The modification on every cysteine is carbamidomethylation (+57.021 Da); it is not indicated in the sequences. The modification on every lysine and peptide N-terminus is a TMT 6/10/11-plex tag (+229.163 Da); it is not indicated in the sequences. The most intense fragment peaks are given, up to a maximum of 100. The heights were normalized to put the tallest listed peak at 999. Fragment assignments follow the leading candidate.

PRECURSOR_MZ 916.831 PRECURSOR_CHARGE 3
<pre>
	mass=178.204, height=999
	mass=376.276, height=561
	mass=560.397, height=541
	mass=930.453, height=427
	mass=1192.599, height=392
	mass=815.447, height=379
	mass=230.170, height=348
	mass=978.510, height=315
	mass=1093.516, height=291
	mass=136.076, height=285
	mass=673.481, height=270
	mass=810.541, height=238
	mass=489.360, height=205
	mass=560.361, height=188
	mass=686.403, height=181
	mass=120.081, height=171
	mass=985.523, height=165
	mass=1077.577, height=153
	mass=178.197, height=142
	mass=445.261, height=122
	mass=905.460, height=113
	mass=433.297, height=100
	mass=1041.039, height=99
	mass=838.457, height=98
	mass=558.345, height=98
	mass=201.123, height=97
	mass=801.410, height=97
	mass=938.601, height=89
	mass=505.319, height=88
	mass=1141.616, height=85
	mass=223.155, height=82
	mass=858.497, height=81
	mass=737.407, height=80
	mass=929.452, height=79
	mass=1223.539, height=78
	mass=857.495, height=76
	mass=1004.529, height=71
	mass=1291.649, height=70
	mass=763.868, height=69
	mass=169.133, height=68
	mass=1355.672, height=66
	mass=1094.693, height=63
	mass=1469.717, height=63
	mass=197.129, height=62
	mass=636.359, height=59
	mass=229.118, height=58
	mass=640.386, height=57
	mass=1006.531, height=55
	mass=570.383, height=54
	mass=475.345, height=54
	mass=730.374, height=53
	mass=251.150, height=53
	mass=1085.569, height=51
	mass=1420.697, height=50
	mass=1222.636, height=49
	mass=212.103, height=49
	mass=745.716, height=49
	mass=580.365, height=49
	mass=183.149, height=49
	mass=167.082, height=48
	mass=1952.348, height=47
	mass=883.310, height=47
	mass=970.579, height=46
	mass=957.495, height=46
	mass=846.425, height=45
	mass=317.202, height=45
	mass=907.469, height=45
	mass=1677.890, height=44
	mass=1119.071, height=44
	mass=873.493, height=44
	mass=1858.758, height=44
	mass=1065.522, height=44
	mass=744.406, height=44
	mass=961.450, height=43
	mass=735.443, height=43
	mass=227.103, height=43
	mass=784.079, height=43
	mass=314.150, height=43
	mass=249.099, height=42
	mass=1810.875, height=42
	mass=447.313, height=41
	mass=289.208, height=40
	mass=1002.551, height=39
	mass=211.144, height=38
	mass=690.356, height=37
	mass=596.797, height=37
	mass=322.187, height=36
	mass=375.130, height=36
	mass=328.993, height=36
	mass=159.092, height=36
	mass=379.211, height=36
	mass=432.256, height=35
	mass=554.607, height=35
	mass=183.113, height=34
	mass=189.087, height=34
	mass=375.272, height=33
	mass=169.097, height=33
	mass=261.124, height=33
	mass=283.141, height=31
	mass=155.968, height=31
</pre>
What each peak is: 376.276 [y1], 489.360 [y2], 560.397 [y3], 673.481 [y4], 810.541 [y5], 938.601 [y6], 1094.693 [y8], 640.386 [y11 2+], 317.202 [b1], 445.261 [b2], 558.345 [b3], 686.403 [b4], 815.447 [b5], 978.510 [b6], 1077.577 [b7], 1192.599 [b8], 1355.672 [b9], 1469.717 [b10], 1810.875 [b15], 289.208 [a1], 322.187 [int(HIA)], 379.211 [int(QHI)], 136.076 [imm. Y], 230.170 [tag ion]
Proposed sequence: SQIQEYVDYNGGAGVQHIALK [0.99]
Modified residues: only the fixed ones; Elemental formula: C117[13C]8H196N30[15N]2O37; Backbone bonds with an ion: 17 of 20; Protein: 4-hydroxyphenylpyruvate dioxygenase (Hpd, P49429); Location: 250-270; Measured neutral mass: 2747.471 Da; Order taken from the database: G11-A13, G14-V15
Likely co-fragmented peptide: WGEAGAEYVVESTGVFTTMEK, 3+, precursor 917.13. Ions: 505.319 [y2], 636.359 [y3], 730.374 [b5], 737.407 [y4], 801.410 [b6], 838.457 [y5], 930.453 [b7], 985.523 [y6], 1093.516 [b8], 1141.616 [y8], 1291.649 [b10], 1420.697 [b11]

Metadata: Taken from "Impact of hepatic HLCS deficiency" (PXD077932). Sampled organism(s): Mus musculus. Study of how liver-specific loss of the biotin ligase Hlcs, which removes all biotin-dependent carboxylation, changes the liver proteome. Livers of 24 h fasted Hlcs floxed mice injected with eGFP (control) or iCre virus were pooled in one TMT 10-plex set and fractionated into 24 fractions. Experimental condition: run type: fraction series; material: liver; genotype: Hlcs floxed; time: 24 h fasted; tmt mix: eGFP-injected control and iCre-injected Hlcs liver knockout; fraction: 5. Proteins were proteolysed with trypsin. For these measurements the instrument was Orbitrap Fusion Lumos and fragmentation was done by HCD.